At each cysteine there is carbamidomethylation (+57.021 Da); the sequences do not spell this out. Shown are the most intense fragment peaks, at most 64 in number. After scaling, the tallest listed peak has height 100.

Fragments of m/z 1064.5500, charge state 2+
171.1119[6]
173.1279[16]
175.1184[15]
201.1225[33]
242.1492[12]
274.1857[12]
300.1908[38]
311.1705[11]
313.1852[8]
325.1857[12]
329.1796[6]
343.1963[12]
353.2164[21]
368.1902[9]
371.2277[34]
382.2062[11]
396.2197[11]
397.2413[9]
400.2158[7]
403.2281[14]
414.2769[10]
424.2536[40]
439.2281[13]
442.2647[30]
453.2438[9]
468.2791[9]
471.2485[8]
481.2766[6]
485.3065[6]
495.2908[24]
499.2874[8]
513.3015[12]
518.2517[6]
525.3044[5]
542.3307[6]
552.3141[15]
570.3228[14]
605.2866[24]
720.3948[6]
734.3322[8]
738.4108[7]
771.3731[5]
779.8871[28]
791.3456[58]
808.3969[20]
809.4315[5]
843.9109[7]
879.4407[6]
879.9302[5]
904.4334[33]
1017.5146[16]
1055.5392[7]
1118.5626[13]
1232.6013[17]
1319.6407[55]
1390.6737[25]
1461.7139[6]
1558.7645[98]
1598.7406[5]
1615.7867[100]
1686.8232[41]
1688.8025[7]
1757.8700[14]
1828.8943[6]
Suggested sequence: SIVAAAGPAASNTLLGESDEVR (confidence 0.99)
Modified residues: none; Theoretical neutral mass: 2127.0808 Da; Error: +2.2 ppm; Share of listed intensity explained: 86%; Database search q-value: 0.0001; Order not shown by the fragments: S1-I2
Assignments:
171.1119 → VA internal
173.1279 → a2
175.1184 → y1
201.1225 → b2
242.1492 → VAA internal
274.1857 → y2
300.1908 → b3
311.1705 → NTL-H2O internal
313.1852 → VAAA internal
329.1796 → NTL internal
353.2164 → b4-H2O
371.2277 → b4
403.2281 → y3
424.2536 → b5-H2O
442.2647 → b5
485.3065 → a6
495.2908 → b6-H2O
513.3015 → b6
518.2517 → y4
542.3307 → a7
552.3141 → b7-H2O
570.3228 → b7
605.2866 → y5
720.3948 → b9-H2O
734.3322 → y6
738.4108 → b9
771.3731 → y15-NH3^2
779.8871 → y15^2
791.3456 → y7
808.3969 → y16^2
843.9109 → y17^2
879.4407 → y18^2
904.4334 → y8
1017.5146 → y9
1055.5392 → prec-H2O^2
1118.5626 → y10
1232.6013 → y11
1319.6407 → y12
1390.6737 → y13
1461.7139 → y14
1558.7645 → y15
1615.7867 → y16
1686.8232 → y17
1757.8700 → y18
1828.8943 → y19

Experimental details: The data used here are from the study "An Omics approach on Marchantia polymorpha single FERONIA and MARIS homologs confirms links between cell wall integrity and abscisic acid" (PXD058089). Sample from Marchantia polymorpha. The sample: run type: fraction series; material: thallus with rhizoids; pooled conditions: Tak-1, Tak-2, Mpfer-1, Mpmri-1; extract: strong cation exchange fractionation; fraction: SCX fraction 6. Digest: trypsin. Instrument: Q Exactive Plus, HCD.